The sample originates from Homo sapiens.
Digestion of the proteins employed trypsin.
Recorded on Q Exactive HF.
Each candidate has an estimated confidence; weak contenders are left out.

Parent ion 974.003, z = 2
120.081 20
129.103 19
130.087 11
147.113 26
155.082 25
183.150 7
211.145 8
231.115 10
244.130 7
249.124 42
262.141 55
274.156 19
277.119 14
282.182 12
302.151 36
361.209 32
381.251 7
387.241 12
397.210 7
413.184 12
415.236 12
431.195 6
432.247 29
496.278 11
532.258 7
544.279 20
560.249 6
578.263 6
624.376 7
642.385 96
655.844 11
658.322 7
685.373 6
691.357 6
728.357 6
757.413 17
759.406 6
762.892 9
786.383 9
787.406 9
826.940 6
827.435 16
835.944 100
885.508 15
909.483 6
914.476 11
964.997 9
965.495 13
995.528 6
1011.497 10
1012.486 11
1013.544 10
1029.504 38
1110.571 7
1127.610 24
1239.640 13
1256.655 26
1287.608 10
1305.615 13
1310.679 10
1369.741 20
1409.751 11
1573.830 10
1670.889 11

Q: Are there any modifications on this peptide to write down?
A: No modification to report.

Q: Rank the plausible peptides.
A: {"EFPGFLENQKDPLAVDK": 0.99}

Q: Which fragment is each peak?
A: 120.081 imm. F, 129.103 y1-H2O, 130.087 y1-NH3, 147.113 y1, 155.082 internal PG, 183.150 internal PL-CO, 211.145 internal PL, 244.130 y2-H2O, 249.124 a2, 262.141 y2, 277.119 b2, 282.182 internal PLA, 302.151 internal FPG, 361.209 y3, 381.251 internal PLAV, 397.210 internal DPLA, 413.184 b4-H2O, 415.236 internal PGFL, 431.195 b4, 432.247 y4, 496.278 internal PLAVD, 544.279 internal PGFLE, 560.249 b5-H2O, 578.263 b5, 624.376 y6-H2O, 642.385 y6, 658.322 internal PGFLEN, 685.373 y12^2, 757.413 y7, 826.940 y15-H2O^2, 827.435 y15-NH3^2, 835.944 y15^2, 885.508 y8, 909.483 y16^2, 964.997 precursor-H2O^2, 965.495 precursor-NH3^2, 1127.610 y10, 1256.655 y11, 1287.608 b11-H2O, 1305.615 b11, 1369.741 y12, 1573.830 y14, 1670.889 y15

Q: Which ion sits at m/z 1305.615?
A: The signal at m/z 1305.615 corresponds to b11, namely the first 11 residues (EFPGFLENQKD), charge 1+.

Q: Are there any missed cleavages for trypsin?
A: 1 missed: after K10.

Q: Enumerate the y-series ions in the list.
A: y1, y2, y3, y4, y6, y7, y8, y10, y11, y12, y14, y15 and y16.

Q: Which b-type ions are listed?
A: b2, b4, b5 and b11.